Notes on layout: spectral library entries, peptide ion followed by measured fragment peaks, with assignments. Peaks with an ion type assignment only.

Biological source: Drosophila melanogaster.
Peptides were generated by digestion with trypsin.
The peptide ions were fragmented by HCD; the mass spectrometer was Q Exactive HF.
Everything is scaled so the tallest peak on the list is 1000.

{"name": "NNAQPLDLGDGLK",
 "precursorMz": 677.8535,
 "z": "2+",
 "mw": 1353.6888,
 "peaks": [[101.0717, 75, "imm Q"], [129.1028, 51, "y(1)-H2O"], [147.1132, 71, "y(1)"], [200.1036, 53, "int. AQ"], [201.1236, 190, "int. LD-CO"], [212.0678, 116, "b(2)-NH3"], [229.0943, 383, "b(2)"], [229.1185, 67, "int. LD"], [283.1047, 180, "b(3)-NH3"], [300.1302, 354, "b(3)"], [317.2211, 62, "y(3)"], [326.1721, 40, "int. PLD"], [428.1936, 52, "b(4)"], [432.2553, 56, "y(4)"], [489.2722, 81, "y(5)"], [602.3560, 93, "y(6)"], [611.3049, 77, "int. PLDLGD"], [717.3792, 94, "y(7)"], [830.4727, 37, "y(8)"], [927.5167, 1000, "y(9)"], [1038.5558, 151, "y(10)-NH3"], [1055.5812, 47, "y(10)"], [1077.5144, 44, "b(11)-H2O"], [1126.6025, 79, "y(11)"]]}
Chance of being right: 0.99